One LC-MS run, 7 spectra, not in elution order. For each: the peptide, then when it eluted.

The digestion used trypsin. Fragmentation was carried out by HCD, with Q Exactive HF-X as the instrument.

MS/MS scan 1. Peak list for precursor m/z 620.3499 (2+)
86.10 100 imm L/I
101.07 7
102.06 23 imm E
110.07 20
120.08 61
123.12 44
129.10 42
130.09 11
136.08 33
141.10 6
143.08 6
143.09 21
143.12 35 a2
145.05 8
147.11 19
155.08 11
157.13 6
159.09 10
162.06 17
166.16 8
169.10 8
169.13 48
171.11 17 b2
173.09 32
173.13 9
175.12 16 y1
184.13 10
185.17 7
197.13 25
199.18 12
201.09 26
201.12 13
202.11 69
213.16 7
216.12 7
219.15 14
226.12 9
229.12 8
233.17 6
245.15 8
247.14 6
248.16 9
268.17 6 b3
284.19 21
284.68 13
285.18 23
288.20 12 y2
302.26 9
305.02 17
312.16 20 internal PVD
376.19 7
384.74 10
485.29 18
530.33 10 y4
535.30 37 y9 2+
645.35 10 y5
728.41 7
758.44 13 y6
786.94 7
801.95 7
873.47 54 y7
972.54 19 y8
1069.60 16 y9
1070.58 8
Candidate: GLPVDLDLELR
Chance of being right: 99%
RT (min): 80.2

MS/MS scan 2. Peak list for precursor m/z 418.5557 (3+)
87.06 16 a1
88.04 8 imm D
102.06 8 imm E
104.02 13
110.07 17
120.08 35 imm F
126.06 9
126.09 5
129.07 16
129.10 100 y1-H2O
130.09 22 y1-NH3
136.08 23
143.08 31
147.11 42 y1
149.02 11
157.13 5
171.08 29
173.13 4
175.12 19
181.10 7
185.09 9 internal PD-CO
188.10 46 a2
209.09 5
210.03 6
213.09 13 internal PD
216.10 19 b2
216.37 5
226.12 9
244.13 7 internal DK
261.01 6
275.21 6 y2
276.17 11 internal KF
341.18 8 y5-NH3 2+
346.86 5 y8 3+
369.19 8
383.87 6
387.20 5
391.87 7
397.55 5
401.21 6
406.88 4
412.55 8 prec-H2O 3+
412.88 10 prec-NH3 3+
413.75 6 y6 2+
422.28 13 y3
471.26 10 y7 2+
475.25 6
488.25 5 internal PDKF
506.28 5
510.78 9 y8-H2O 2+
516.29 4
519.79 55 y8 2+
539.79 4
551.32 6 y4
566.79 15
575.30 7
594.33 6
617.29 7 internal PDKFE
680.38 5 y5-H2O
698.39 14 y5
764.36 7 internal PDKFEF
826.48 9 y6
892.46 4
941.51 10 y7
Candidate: NTPDKFEFKK
Chance of being right: 99%
RT (min): 26.2

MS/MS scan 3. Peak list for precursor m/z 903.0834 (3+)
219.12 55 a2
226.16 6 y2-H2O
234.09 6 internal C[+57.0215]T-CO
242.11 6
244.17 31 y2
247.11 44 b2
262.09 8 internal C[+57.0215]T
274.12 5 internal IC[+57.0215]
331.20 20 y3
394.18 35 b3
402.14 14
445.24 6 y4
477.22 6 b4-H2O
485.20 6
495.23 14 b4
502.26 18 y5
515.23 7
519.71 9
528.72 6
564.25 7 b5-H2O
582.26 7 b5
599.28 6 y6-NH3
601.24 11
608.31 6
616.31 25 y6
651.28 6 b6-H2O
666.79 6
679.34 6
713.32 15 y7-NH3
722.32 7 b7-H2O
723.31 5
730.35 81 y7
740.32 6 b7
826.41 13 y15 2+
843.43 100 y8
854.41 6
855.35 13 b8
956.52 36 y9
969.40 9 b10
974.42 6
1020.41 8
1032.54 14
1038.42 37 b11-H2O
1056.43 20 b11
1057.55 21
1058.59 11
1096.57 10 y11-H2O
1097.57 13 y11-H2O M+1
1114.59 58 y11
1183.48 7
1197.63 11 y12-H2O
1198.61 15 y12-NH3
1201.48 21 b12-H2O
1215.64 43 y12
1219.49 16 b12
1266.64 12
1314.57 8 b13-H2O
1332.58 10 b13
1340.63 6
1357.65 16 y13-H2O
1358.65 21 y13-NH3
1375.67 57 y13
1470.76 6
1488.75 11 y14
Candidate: M[+15.9949]VFTSSADGGSYIC[+57.0215]TGTLLNNGNSPK
Chance of being right: 99%
RT (min): 68.4

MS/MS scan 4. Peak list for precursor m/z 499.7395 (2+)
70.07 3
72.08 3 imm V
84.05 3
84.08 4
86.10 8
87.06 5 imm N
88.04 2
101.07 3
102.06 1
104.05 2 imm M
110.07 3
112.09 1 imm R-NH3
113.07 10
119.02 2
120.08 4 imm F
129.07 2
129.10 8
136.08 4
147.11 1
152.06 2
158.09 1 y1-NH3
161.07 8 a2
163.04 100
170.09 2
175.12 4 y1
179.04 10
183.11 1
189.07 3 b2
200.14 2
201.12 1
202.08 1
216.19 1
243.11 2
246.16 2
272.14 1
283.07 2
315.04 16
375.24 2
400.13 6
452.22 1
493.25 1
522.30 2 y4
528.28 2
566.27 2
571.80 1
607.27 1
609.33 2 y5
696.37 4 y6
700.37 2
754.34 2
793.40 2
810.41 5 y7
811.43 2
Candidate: GMNSSFTVR
Chance of being right: 99%
RT (min): 36.5

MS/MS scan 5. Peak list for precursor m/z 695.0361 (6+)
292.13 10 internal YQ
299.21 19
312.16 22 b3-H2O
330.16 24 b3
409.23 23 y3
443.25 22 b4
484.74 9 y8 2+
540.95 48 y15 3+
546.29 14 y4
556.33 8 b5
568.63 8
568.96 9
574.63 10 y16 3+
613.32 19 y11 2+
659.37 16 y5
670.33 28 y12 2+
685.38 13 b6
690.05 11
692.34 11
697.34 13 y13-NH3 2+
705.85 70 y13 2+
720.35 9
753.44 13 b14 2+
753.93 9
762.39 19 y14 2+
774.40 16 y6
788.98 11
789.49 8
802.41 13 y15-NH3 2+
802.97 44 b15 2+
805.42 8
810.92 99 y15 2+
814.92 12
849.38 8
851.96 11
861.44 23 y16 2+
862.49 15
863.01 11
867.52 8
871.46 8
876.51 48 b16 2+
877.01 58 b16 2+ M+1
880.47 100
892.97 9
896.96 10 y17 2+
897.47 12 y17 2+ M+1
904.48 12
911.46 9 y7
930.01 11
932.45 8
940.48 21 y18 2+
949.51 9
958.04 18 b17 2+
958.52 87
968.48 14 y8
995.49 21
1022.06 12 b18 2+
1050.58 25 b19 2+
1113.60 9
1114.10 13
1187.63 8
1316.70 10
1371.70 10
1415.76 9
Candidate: DTLLLELKRTPPAGVFYQGWSATPIANGSLGHDIHHPR
Chance of being right: 99%
RT (min): 74.2

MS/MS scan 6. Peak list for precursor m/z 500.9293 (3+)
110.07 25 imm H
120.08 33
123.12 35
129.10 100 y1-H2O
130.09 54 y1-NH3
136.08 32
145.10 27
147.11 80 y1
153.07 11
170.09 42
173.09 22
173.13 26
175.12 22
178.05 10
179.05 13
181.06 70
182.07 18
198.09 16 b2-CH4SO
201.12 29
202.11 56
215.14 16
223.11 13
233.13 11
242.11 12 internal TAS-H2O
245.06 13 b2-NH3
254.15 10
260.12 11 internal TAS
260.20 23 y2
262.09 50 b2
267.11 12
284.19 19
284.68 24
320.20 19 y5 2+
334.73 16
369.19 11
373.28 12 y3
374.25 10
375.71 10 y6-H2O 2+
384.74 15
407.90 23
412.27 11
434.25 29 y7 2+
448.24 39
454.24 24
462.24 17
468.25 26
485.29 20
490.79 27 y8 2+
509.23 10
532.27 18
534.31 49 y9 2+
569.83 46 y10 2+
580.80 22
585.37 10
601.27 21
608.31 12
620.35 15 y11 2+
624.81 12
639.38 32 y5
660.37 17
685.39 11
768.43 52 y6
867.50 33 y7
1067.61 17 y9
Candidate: NM[+15.9949]TASLVEHELIK
Chance of being right: 99%
RT (min): 48.2

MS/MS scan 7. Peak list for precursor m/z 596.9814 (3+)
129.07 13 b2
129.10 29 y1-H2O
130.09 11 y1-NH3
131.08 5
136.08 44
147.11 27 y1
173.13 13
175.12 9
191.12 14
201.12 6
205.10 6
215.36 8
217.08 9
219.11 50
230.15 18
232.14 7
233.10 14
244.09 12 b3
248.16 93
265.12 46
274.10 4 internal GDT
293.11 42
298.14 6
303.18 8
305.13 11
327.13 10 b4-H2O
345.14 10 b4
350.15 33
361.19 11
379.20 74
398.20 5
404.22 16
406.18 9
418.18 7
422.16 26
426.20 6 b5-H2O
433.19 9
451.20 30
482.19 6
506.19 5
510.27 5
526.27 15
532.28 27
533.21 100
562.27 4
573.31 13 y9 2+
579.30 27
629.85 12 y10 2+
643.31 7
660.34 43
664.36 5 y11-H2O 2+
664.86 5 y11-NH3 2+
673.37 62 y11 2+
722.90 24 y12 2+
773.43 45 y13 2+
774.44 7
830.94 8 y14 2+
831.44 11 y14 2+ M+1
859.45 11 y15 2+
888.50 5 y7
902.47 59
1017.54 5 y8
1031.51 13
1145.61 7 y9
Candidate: AGDTVSIQEC[+57.0215]RPLSKK
Chance of being right: 99%
Another precursor seems to contribute: YEELQQTAGR, charge 2, m/z 597.79; its peaks: 175.12: y1, 232.14: y2, 293.11: b2, 303.18: y3, 404.22: y4, 422.16: b3, 532.28: y5, 660.34: y6, 902.47: y8, 1031.51: y9
RT (min): 29.4